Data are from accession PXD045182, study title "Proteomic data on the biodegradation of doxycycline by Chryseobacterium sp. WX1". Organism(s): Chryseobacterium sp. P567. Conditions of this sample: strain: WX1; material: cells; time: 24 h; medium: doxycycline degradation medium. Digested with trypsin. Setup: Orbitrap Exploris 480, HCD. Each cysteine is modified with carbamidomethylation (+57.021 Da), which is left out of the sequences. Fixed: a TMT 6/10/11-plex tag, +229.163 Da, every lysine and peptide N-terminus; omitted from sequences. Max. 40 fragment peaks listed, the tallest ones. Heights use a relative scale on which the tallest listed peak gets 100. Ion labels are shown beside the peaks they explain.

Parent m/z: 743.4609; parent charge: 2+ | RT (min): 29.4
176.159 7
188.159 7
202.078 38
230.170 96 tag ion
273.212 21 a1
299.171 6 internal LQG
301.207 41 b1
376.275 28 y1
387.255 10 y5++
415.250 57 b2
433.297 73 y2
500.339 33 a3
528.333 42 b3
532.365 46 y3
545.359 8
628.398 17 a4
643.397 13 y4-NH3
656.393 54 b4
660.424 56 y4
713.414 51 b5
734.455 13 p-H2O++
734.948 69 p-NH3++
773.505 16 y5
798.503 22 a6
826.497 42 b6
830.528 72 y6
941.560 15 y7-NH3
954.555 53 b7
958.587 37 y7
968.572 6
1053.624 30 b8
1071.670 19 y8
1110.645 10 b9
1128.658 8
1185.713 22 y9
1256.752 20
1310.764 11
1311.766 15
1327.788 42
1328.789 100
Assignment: ANLQGIQVGK
Est. probability: 99%
Molecular formula: C60[13C]8H118N16[15N]2O18
Mass error: -0.5 ppm
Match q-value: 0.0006
Measured neutral mass: 1484.907 Da